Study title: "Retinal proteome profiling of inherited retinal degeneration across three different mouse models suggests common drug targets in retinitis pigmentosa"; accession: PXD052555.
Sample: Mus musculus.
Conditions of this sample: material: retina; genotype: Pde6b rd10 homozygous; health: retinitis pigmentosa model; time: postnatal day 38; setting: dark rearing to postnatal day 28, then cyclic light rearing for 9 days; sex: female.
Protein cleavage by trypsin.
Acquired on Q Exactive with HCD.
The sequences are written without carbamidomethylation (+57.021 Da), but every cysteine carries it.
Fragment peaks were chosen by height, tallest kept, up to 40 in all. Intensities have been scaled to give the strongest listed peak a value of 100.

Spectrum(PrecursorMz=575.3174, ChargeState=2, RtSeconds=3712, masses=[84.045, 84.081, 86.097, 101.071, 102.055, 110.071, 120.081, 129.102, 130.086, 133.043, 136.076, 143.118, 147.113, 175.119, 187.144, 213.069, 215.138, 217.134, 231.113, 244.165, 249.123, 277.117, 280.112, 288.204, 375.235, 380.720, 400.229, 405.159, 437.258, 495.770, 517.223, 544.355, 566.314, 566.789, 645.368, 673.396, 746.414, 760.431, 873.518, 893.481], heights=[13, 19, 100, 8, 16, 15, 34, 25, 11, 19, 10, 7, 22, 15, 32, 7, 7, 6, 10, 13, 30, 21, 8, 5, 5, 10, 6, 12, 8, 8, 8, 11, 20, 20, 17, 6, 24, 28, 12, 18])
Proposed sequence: EFLSELQRK [secure]
Elemental formula: C51H84N14O16; Monoisotopic mass: 1148.6190 Da; Error: +1.1 ppm; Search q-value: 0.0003; Protein: Septin-8 (Septin8, Q8CHH9); Protein's organism: Mus musculus; Residues whose order the peaks leave open: E1-F2, L6-R8
Fragment matches: L/I immonium (86.10); F immonium (120.08); a2 (249.12); y6 (760.43); y1-18 (129.10); y1 (147.11); b2 (277.12); precursor-18^2+ (566.31); K-17 immonium (84.08); a1 (102.06); E-18 immonium (84.05); y7 (873.52); y1-17 (130.09); y4 (544.36); y6^2+ (380.72); y7^2+ (437.26); Q immonium (101.07); y5 (673.40)
Probable second peptide in the scan: CPFTGNVSIR, charge 2, m/z 575.79; its peaks: y1 (175.12); y2 (288.20); y3 (375.24); b3 (405.16); y6 (645.37); y7 (746.41); y8 (893.48)